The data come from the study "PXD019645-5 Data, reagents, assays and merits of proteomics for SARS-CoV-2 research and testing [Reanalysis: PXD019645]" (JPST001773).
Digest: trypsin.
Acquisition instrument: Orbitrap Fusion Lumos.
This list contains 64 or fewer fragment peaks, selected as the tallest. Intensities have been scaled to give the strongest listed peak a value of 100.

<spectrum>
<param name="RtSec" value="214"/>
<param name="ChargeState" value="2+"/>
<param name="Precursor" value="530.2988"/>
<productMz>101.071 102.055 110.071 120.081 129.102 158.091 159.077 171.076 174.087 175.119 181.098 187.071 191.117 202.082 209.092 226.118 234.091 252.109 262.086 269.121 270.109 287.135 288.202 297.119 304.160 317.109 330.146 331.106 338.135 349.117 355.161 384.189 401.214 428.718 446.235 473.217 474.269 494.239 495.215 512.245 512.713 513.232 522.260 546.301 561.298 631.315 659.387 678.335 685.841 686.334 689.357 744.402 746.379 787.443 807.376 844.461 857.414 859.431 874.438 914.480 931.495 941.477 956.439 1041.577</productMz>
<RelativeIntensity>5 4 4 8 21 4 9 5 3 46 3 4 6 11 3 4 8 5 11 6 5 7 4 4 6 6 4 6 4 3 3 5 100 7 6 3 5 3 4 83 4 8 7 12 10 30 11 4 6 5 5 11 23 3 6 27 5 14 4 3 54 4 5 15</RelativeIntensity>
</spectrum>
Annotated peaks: 401.214 (b4) | 931.495 (y9) | 175.119 (y1) | 844.461 (y8) | 546.301 (y5) | 659.387 (y6) | 384.189 (b4-NH3) | 101.071 (immonium Q) | 158.091 (y1-NH3) | 787.443 (y7)
Best match: KSGQLNLSGR
Estimated confidence: 99%
Theoretical neutral mass: 1058.5833 Da; Precursor neutral mass: 1058.583 Da